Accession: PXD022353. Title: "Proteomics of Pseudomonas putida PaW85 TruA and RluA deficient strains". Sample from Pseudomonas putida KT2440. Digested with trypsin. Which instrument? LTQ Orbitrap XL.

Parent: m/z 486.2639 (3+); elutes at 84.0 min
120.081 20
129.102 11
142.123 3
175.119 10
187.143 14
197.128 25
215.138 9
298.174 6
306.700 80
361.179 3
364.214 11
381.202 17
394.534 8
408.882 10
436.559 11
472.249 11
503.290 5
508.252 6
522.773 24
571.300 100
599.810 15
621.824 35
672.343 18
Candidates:
* LTTPTTDDARLPR (0.99)
Modifications: none; Molecular formula: C61H105N19O22; Theoretical neutral mass: 1455.7682 Da; Share of listed intensity explained: 79%; Protein: Tryptophan synthase alpha chain (trpA, Q88RP7); Neutral mass: 1455.770 Da; Residues whose order the peaks leave open: T6-D7, A9-P12
Marked peaks:
120.081 20 ?
129.102 11 ?
142.123 3 ?
175.119 10 y1
187.143 14 a2
197.128 25 b2-H2O
215.138 9 b2
298.174 6 b3-H2O
306.700 80 y5^2
361.179 3 ?
364.214 11 y6^2
381.202 17 y10^3
394.534 8 ?
408.882 10 ?
436.559 11 ?
472.249 11 y8^2
503.290 5 ?
508.252 6 ?
522.773 24 y9^2
571.300 100 y10^2
599.810 15 ?
621.824 35 y11^2
672.343 18 y12^2